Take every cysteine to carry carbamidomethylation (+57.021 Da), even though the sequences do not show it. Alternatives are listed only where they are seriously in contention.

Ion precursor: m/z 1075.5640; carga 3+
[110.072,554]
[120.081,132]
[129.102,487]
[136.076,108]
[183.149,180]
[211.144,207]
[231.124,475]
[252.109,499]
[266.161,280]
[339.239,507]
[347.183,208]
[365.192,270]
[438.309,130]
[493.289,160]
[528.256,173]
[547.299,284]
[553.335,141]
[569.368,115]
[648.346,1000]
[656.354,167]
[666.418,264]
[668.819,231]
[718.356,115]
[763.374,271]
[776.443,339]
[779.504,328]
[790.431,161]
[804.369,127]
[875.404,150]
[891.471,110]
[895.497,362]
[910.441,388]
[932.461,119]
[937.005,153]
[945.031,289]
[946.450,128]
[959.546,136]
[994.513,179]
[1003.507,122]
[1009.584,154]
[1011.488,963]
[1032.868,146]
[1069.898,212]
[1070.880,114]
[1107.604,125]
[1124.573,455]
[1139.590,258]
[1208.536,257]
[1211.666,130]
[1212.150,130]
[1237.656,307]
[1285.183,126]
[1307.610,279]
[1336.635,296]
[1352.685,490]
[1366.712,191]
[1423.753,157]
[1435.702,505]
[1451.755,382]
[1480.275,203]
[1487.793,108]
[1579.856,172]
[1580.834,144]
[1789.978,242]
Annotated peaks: 110.072 [imm H] | 120.081 [imm F] | 136.076 [imm Y] | 183.149 [internal PL-CO] | 211.144 [internal PL] | 252.109 [internal HN] | 266.161 [b2] | 339.239 [internal PLK] | 365.192 [internal HNL] | 438.309 [internal VPLK] | 493.289 [b4] | 528.256 [internal HNLY] | 547.299 [y5] | 553.335 [internal PLKVD] | 648.346 [y6] | 656.354 [b5] | 666.418 [internal PLKVDL] | 668.819 [b11^2] | 718.356 [b12^2] | 763.374 [y7] | 790.431 [y14^2] | 895.497 [y16^2] | 910.441 [y8] | 932.461 [b7] | 937.005 [b16^2] | 945.031 [y17^2] | 994.513 [b17^2] | 1003.507 [b8] | 1011.488 [y9] | 1032.868 [y27^3] | 1069.898 [precursor-NH3^3] | 1107.604 [b19^2] | 1124.573 [y10] | 1237.656 [y11] | 1285.183 [y23^2] | 1336.635 [b11] | 1352.685 [y12] | 1366.712 [y24^2] | 1435.702 [b12] | 1451.755 [y13] | 1480.275 [y26^2] | 1579.856 [y14] | 1789.978 [y16]
Likeliest peptide: KHNLYFEAAFDVPLKVDLITFDTPFAGR (very high, 99%)
Mods: none
Elemental formula: C153H226N36O41
Calculated mass: 3223.6706 Da
Error: -0.1 ppm
Bonds covered: 18 of 27
From protein: Biotinidase (BTD, P43251)
Location: 212-239
Taxon: Homo sapiens
Observed mass: 3223.670 Da
Stretches of unproven order: N3-L4, F6-E7, A9-D11, P13-L14, P24-R28

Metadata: Organism(s): Homo sapiens. Proteolytic enzyme: trypsin. Frag. method: HCD.